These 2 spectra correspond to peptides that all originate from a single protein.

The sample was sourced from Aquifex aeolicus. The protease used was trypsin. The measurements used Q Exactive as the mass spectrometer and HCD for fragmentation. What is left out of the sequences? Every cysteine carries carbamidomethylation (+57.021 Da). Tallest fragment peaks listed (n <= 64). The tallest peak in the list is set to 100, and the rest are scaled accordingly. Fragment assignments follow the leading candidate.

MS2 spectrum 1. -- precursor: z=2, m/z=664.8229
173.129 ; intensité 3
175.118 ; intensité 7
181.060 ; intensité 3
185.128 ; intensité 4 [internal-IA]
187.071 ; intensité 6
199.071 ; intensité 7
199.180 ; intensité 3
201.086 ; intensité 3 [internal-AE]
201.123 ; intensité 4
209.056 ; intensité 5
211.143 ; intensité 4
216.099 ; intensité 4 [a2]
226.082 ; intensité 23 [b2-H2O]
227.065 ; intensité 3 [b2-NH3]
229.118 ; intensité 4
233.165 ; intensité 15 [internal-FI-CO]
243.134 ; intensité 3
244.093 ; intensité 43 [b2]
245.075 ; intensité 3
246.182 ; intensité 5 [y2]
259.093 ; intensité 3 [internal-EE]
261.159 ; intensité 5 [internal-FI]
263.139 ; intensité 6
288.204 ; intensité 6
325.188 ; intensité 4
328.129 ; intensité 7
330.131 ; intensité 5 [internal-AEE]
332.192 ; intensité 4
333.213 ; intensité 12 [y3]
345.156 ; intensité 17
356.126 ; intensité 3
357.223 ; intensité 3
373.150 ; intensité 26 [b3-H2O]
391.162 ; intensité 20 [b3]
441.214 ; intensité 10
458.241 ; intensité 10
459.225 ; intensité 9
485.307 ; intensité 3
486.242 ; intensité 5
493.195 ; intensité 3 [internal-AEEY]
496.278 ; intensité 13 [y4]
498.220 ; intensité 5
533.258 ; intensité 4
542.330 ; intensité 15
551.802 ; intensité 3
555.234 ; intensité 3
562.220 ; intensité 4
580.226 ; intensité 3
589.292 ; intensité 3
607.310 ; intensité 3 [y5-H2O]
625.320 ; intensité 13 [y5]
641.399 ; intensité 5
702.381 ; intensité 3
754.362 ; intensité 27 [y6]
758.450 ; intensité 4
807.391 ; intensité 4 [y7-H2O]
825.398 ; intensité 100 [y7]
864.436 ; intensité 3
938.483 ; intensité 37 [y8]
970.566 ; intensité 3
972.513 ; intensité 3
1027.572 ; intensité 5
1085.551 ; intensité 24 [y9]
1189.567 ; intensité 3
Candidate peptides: {"ENFIAEEYSVK": 0.99}

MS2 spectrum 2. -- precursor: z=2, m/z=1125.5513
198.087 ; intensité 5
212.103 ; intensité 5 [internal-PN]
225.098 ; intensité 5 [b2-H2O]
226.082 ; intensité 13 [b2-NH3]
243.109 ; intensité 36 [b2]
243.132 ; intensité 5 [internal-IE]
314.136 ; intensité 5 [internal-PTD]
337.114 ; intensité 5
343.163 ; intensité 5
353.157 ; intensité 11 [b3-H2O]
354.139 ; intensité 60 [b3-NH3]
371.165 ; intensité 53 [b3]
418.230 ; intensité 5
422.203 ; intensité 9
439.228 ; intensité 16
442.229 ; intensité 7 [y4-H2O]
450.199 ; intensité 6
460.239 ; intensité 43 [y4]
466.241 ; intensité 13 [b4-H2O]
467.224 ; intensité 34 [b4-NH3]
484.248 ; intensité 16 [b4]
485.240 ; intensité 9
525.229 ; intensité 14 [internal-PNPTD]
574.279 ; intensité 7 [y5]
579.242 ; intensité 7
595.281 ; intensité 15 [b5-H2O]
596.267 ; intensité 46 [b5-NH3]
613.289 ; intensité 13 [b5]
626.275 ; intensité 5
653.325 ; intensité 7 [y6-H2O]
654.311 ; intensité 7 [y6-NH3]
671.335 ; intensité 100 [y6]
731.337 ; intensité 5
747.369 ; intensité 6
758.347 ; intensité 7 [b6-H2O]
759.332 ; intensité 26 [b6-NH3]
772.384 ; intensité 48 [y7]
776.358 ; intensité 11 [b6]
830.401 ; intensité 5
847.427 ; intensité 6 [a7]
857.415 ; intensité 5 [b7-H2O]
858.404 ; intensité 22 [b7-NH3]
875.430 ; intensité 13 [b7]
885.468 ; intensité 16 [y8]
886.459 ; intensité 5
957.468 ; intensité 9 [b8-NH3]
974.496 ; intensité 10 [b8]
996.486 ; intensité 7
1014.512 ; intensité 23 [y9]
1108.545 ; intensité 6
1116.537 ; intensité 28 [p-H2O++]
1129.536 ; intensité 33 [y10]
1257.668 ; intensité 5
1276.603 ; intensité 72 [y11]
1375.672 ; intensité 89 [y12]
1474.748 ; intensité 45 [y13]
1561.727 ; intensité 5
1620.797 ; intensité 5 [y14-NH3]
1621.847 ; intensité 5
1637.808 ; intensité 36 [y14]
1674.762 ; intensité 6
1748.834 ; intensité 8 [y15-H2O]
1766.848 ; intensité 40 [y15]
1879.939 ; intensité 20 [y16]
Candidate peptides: {"QNQIEYVVFDEITPNPTDK": 0.99}

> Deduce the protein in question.
1,3 propanediol dehydrogenase (dhaT, O67218).

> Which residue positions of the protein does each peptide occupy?
QNQIEYVVFDEITPNPTDK (57-75), ENFIAEEYSVK (212-222).

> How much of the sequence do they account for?
8% (30 of 387 residues).